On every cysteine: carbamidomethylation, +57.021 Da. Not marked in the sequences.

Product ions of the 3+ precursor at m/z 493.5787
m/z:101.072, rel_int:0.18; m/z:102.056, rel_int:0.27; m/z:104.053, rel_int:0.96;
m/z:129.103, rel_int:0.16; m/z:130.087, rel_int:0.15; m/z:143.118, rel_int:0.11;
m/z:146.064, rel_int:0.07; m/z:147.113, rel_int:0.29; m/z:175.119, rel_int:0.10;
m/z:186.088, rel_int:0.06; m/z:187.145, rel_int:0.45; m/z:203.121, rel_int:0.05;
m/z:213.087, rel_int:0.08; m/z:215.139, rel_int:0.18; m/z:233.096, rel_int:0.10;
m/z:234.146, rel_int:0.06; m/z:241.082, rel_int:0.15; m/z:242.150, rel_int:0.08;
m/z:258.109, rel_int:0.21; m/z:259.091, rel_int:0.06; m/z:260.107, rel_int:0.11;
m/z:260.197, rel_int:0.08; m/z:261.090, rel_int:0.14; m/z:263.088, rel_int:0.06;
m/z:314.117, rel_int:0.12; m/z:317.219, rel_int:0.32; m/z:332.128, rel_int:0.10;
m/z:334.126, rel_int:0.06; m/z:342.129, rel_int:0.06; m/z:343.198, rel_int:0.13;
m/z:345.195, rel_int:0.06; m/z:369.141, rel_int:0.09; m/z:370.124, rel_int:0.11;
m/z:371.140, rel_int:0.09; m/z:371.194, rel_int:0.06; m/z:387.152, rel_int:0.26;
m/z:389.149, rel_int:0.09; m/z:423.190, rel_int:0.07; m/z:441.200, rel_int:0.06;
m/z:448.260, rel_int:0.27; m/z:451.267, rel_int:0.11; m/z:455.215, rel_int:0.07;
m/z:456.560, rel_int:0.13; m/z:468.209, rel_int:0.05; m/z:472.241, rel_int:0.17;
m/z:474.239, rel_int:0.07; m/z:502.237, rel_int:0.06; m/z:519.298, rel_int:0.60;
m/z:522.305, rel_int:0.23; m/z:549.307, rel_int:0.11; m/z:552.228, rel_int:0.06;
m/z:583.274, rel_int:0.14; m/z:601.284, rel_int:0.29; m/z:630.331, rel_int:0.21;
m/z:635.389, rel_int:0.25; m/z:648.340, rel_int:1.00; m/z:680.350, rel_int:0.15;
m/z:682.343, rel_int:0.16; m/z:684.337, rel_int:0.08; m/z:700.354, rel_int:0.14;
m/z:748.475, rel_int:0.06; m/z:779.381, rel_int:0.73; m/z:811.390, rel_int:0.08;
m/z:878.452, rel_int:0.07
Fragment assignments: y1 +K at 147.11, y2 +I at 260.20, y3 +G at 317.22, y4 +M at 448.26, y5 +A at 519.30, y6 +E at 648.34, y7 +M at 779.38, y8 +V at 878.45, b2 +TL at 215.14, b3 +Q at 343.20, b4 +E at 472.24, b5 +E at 601.28, b6 +V at 700.35, y1-H2O at 129.10, y1-NH3 at 130.09, y6-H2O at 630.33, b4-NH3 at 455.22, b5-H2O at 583.27, b6-H2O at 682.34, a2 at 187.15, int ME-CO at 233.10, int EE-H2O at 241.08, int LQ at 242.15, int QE at 258.11, int EE at 259.09, int AMG at 260.11, int ME at 261.09, int MEA-H2O at 314.12, int MEA at 332.13, int QEE-H2O at 369.14, int LQE at 371.19, int QEE at 387.15, int EAMG at 389.15, immonium Q at 101.07, immonium E at 102.06, immonium M at 104.05
Hits: {"TLQEEVMEAMGIK": "99%"}
Calculated mass: 1477.7157 Da
Mass error: -0.9 ppm
Bond coverage: 11 of 12
Order not fixed by the main ion series: T1-L2

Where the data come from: The biological material was derived from Homo sapiens. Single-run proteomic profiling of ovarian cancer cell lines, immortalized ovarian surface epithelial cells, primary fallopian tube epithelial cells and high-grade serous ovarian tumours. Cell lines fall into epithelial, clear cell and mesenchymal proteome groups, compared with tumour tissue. Sample details: material: cell line; strain: PEO1. The proteins underwent trypsin digestion. Frag. method: HCD.